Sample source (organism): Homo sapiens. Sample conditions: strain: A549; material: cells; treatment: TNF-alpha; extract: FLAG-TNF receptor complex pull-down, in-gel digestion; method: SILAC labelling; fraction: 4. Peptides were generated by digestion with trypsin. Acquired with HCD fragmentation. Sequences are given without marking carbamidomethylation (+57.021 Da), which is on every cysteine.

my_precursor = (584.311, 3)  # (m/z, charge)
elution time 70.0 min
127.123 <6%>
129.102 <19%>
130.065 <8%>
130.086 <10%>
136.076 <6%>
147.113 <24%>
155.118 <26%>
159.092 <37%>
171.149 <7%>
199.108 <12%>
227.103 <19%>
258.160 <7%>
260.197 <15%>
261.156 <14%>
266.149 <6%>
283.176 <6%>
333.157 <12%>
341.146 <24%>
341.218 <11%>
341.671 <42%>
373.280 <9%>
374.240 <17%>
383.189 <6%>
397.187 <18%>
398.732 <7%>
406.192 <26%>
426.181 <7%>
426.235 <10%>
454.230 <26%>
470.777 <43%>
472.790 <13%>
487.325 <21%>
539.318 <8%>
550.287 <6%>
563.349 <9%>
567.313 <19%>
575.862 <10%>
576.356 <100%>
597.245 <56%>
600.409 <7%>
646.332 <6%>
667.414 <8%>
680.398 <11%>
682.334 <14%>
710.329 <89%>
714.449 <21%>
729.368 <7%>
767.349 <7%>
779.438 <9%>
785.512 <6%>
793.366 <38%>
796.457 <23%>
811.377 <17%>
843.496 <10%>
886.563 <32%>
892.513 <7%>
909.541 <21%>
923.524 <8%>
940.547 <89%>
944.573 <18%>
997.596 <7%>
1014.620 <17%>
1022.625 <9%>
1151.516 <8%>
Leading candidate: (+42.01)-M(+15.99)VHGNITPENIILNK
Assignment confidence: almost certain, 99%
Alternatives: none close
Modified residues: acetylation on the N-terminus and oxidation on M1 | Formula: C76H127N21O24S | Monoisotopic mass: 1749.9084 Da | Matched intensity: 57% | Cleavages seen: 11 of 14 | Taxon: Homo sapiens
Marked peaks:
127.123 <6%> (?)
129.102 <19%> (y1-H2O)
130.065 <8%> (?)
130.086 <10%> (y1-NH3)
136.076 <6%> (?)
147.113 <24%> (y1)
155.118 <26%> (?)
159.092 <37%> (?)
171.149 <7%> (?)
199.108 <12%> (TP internal)
227.103 <19%> (PE internal)
258.160 <7%> (?)
260.197 <15%> (?)
261.156 <14%> (y2)
266.149 <6%> (?)
283.176 <6%> (?)
333.157 <12%> (?)
341.146 <24%> (PEN internal)
341.218 <11%> (NII internal)
341.671 <42%> (?)
373.280 <9%> (?)
374.240 <17%> (y3)
383.189 <6%> (?)
397.187 <18%> (b7-H2O 2+)
398.732 <7%> (?)
406.192 <26%> (b7 2+)
426.181 <7%> (b3)
426.235 <10%> (NITP internal)
454.230 <26%> (PENI internal)
470.777 <43%> (y8 2+)
472.790 <13%> (?)
487.325 <21%> (y4)
539.318 <8%> (?)
550.287 <6%> (?)
563.349 <9%> (?)
567.313 <19%> (PENII internal)
575.862 <10%> (?)
576.356 <100%> (?)
597.245 <56%> (b5)
600.409 <7%> (y5)
646.332 <6%> (b6-CH4SO)
667.414 <8%> (?)
680.398 <11%> (PENIIL internal)
682.334 <14%> (a6)
710.329 <89%> (b6)
714.449 <21%> (y6)
729.368 <7%> (?)
767.349 <7%> (?)
779.438 <9%> (?)
785.512 <6%> (?)
793.366 <38%> (b7-H2O)
796.457 <23%> (?)
811.377 <17%> (b7)
843.496 <10%> (y7)
886.563 <32%> (?)
892.513 <7%> (?)
909.541 <21%> (?)
923.524 <8%> (y8-NH3)
940.547 <89%> (y8)
944.573 <18%> (?)
997.596 <7%> (?)
1014.620 <17%> (?)
1022.625 <9%> (?)
1151.516 <8%> (b10)